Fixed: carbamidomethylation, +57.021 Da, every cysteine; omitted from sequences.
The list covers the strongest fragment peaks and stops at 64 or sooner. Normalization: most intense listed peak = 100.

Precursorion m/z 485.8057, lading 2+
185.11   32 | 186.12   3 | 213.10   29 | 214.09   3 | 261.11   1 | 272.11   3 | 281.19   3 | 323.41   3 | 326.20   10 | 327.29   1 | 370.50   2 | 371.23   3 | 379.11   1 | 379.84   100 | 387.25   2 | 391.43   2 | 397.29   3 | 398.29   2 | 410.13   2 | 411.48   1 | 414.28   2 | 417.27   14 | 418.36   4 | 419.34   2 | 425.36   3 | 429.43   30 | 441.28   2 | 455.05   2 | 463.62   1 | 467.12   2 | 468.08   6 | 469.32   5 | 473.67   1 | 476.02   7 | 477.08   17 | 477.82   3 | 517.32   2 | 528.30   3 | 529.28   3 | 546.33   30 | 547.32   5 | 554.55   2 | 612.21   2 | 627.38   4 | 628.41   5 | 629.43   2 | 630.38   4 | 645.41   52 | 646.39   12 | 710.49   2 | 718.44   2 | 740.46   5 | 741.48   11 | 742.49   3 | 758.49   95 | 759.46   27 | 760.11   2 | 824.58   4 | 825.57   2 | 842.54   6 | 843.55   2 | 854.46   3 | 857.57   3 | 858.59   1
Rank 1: IVIVERNK - 0.99
Modifications: none
Monoisotopic mass: 969.5971 Da
Share of listed intensity explained: 84%
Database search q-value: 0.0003
Protein match: Sulfur carrier protein ThiS (thiS, O31617)
Precursor neutral mass: 969.597 Da
Order not fixed by the main ion series: none
Matched peaks:
417.27,y_3
546.33,y_4
645.41,y_5
758.49,y_6
379.84,y_6++
857.57,y_7
429.43,y_7++
213.10,b_2
326.20,b_3
425.36,b_4
710.49,b_6
824.58,b_7
528.30,y_4-H2O
529.28,y_4-NH3
627.38,y_5-H2O
628.41,y_5-NH3
740.46,y_6-H2O
741.48,y_6-NH3
185.11,a_2
477.08,prec-H2O++
418.36,y_3 13C
547.32,y_4 13C
629.43,y_5-NH3 13C
646.39,y_5 13C
742.49,y_6-NH3 13C
759.46,y_6 13C
825.57,b_7 13C
858.59,y_7 13C

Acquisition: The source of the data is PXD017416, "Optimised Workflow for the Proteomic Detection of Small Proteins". The specimen is from Bacillus subtilis subsp. subtilis str. 168. Recorded for this sample: strain: 168 trp+; material: cells (intracellular proteins); extract: Lys-C digest; method: LTQ Orbitrap Elite, CID. Dissociation method: CID. Fragment m/z values are accurate only to about 0.5.